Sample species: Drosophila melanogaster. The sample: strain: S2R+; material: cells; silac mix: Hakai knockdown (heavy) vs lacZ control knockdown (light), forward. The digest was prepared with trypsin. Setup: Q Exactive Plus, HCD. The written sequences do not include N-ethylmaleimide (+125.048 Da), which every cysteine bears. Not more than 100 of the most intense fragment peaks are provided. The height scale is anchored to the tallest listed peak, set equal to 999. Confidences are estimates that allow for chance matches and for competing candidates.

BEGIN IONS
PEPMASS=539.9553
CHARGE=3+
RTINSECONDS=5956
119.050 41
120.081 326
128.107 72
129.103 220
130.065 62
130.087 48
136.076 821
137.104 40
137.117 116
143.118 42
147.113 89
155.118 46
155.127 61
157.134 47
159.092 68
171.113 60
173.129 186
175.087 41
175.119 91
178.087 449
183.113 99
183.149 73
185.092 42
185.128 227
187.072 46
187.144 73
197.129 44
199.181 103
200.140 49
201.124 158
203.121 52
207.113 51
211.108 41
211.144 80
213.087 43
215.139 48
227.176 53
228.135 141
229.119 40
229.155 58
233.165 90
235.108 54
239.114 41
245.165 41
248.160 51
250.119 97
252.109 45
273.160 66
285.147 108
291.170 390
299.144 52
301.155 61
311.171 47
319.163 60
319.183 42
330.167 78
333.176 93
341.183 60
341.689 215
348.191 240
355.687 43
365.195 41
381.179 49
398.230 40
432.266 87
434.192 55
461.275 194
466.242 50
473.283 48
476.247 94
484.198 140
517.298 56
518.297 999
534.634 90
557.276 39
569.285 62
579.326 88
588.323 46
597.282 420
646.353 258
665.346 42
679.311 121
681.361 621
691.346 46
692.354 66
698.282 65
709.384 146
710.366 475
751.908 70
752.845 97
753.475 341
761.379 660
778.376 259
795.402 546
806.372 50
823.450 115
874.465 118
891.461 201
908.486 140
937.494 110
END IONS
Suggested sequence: MTHNLLLNYGLYR(+10)
Estimated confidence: 99%
Other possibilities: none close
Modified residues: a heavy SILAC label on R13
Formula: C67[13C]6H114N16[15N]4O19S
Matched intensity: 47%
Backbone bonds with an ion: 9 of 12
Observed mass: 1616.844 Da
Stretches of unproven order: M1-N4
Assigned peaks: [(136.076, "Imm-Y"), (143.118, "int GL-CO"), (171.113, "int GL"), (185.128, "y1"), (199.181, "int LL-CO"), (200.140, "int NL-CO"), (227.176, "int LL"), (228.135, "int NL"), (239.114, "int TH"), (252.109, "int HN"), (299.144, "b5 2+"), (341.183, "y5 2+"), (348.191, "y2"), (355.687, "b6 2+"), (365.195, "int HNL"), (461.275, "y3"), (466.242, "int THNL"), (484.198, "b4"), (518.297, "y4"), (569.285, "a5"), (597.282, "b5"), (681.361, "y5"), (692.354, "b6-H2O"), (710.366, "b6"), (778.376, "y6-NH3"), (795.402, "y6"), (823.450, "b7"), (891.461, "y7-NH3"), (908.486, "y7"), (937.494, "b8")]